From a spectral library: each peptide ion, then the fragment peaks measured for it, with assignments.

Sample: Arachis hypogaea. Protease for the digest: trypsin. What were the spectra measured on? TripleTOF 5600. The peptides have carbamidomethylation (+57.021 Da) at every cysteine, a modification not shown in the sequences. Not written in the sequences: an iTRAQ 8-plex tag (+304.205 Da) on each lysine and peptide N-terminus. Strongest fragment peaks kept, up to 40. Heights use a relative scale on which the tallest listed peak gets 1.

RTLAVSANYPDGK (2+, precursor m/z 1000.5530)
139.088 Th / 0.18
141.093 Th / 0.22
147.109 Th / 0.24
149.119 Th / 0.14
159.105 Th / 0.17
203.184 Th / 0.32
221.195 Th / 0.32
223.199 Th / 0.19
305.199 Th / 0.16
379.294 Th / 0.39
451.311 Th / 0.22 = y1
457.248 Th / 0.13
463.308 Th / 0.26
500.232 Th / 0.20
508.313 Th / 0.19
508.333 Th / 0.71 = y2
508.358 Th / 0.18
546.344 Th / 0.20
562.336 Th / 0.14 = b2
564.342 Th / 0.23
677.443 Th / 0.17
720.408 Th / 1.00 = y4
746.464 Th / 0.17 = b4
748.458 Th / 0.14
748.485 Th / 0.14
847.543 Th / 0.36
883.465 Th / 0.20 = y5
997.522 Th / 0.23 = y6
1068.548 Th / 0.25 = y7
1155.582 Th / 0.36 = y8
1155.634 Th / 0.14
1254.672 Th / 0.16 = y9
1281.671 Th / 0.16
1282.728 Th / 0.25
1325.658 Th / 0.14
1325.726 Th / 0.23 = y10
1438.816 Th / 0.20 = y11
1494.778 Th / 0.26
1983.108 Th / 0.66
1994.849 Th / 0.23
How sure: 0.99

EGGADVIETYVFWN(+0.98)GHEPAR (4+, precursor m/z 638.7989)
110.072 Th / 0.24 = imm(H)
136.075 Th / 0.62 = imm(Y)
143.111 Th / 0.11
145.110 Th / 0.11
159.091 Th / 0.15 = imm(W)
175.117 Th / 0.23 = y1
195.086 Th / 0.13 = int(GH)
201.183 Th / 0.24
213.088 Th / 0.13
219.196 Th / 0.20
237.120 Th / 0.27
259.094 Th / 0.12
265.122 Th / 0.14
274.185 Th / 0.17
305.213 Th / 0.16 = intact tag
326.183 Th / 0.10 = y3-NH3
343.208 Th / 0.28 = y3
434.246 Th / 0.28 = b1
451.316 Th / 0.17
452.279 Th / 0.27
465.242 Th / 0.10
472.257 Th / 0.13 = y4
491.289 Th / 0.10 = b2
500.271 Th / 0.44
500.289 Th / 0.33
548.289 Th / 0.11 = b3
619.324 Th / 0.17 = b4
666.329 Th / 0.47 = y6
680.391 Th / 0.21
734.315 Th / 0.11
734.357 Th / 1.00 = b5
734.396 Th / 0.13
735.370 Th / 0.19 = b5 iso1
781.350 Th / 0.54 = y7
833.434 Th / 0.37 = b6
843.453 Th / 0.10
900.463 Th / 0.17
902.425 Th / 0.15
967.417 Th / 0.16 = y8
1114.538 Th / 0.13 = y9
How sure: 0.99